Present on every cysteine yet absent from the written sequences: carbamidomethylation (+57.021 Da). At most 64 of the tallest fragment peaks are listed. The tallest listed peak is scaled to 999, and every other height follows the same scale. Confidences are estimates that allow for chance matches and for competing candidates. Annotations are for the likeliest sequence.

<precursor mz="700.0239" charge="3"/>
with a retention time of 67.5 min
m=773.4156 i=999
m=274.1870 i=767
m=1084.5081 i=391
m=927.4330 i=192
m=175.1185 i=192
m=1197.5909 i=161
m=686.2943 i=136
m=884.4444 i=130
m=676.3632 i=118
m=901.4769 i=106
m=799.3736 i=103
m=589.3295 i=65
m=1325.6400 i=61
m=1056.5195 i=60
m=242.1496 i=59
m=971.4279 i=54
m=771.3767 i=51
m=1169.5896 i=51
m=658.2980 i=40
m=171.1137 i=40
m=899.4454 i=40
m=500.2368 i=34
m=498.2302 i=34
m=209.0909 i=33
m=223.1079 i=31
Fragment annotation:
  175.1185 y1 +R
  274.1870 y2 +V
  589.3295 y5 +SID
  676.3632 y6 +S
  773.4156 y7 +P
  901.4769 y8 +Q
  171.1137 b2 +IG
  1084.5081 b10
  1197.5909 b11 +I
  1325.6400 b12 +Q
  884.4444 y8-NH3
  1056.5195 a10
  1169.5896 a11
  242.1496 int(IQ)
  498.2302 int(DPRE)
  500.2368 int(PSSID)
  686.2943 int(PREDGM)
Peptide matches:
#1 IGLDPREDGMIQPSSIDVR (very likely)
Modifications: none
Molecular formula: C88H148N26O31S
Explained intensity: 86%
Cleavages seen: 8 of 18

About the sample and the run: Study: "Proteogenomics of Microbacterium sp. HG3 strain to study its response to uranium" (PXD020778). In terms of species, the sample is from Microbacterium sp. Sample conditions: strain: HG3. The enzyme used for digestion was trypsin. The spectra were recorded on Q Exactive HF.